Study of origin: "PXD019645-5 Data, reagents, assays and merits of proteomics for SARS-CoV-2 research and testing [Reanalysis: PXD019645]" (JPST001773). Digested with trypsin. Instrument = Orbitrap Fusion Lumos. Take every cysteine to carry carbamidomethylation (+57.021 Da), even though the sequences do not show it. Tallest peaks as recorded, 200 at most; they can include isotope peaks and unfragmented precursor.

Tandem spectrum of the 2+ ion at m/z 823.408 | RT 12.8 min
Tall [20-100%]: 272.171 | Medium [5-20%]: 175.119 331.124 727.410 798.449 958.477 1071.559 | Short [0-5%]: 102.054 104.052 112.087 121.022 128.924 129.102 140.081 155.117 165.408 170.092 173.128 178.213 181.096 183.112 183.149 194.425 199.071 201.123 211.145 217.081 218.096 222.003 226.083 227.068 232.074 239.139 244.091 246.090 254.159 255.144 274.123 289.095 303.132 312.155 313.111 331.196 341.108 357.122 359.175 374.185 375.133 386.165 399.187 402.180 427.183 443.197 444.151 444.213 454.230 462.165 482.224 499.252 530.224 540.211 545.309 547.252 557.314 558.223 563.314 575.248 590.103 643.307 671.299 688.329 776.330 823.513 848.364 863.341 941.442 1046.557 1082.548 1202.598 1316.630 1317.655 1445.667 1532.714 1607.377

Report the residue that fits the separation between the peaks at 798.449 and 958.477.
A residue mass of 160.031, that of cysteine (C) with carbamidomethylation, matches the observed gap of 160.028.

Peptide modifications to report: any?
No reportable modification.

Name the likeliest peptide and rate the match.
ISENMLCAGILGDPR [very strong]

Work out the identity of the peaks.
y2 (272.17) | y9 (958.48) | y10 (1071.56) | y8 (798.45) | y7 (727.41) | int SEN (331.12) | y1 (175.12) | b5 (575.25) | y2-NH3 (255.14) | int SENM (462.17) | b4 (444.21) | b11 (1202.60) | b2 (201.12) | int NML (359.18) | int EN (244.09) | y12 (1316.63) | a2 (173.13) | b3-H2O (312.16) | b2-H2O (183.11) | int NM (246.09) | int SE (217.08) | int ENM (375.13) | b5-NH3 (558.22) | a5 (547.25) | y2-H2O (254.16) | b4-NH3 (427.18) | int ENM-H2O (357.12) | int EN-H2O (226.08) | y9-NH3 (941.44) | int NM-CO (218.10) | int LCAG (402.18) | immonium E (102.05) | int SEN-H2O (313.11) | int CAG (289.10) | b6-NH3 (671.30) | immonium M (104.05) | b7 (848.36) | b6 (688.33) | int CA (232.07) | int LC (274.12) | int SE-H2O (199.07) | y14 (1532.71) | immonium R-NH3 (112.09)

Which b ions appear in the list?
b2, b4, b5, b6, b7 and b11.

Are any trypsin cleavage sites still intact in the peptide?
Missed sites: 0.

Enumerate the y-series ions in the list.
y1, y2, y7, y8, y9, y10, y12 and y14.